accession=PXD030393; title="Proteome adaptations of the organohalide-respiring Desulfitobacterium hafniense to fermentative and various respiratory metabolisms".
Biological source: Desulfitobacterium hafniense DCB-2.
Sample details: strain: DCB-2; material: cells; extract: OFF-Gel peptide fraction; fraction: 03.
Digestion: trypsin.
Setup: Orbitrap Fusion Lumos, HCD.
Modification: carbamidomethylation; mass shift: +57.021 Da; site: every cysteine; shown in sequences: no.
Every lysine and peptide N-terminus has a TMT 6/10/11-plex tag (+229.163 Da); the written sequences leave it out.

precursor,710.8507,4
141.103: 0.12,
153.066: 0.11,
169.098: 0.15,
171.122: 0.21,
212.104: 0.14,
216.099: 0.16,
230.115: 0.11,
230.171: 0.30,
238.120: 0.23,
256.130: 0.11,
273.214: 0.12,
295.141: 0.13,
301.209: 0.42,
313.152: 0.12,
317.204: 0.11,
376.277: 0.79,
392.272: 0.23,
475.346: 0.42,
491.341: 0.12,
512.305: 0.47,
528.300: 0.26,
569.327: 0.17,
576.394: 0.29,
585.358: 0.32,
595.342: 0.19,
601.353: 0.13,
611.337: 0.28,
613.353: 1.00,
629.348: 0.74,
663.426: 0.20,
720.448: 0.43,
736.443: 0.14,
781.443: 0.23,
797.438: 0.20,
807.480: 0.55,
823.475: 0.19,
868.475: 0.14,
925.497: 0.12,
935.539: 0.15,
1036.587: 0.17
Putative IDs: no confident match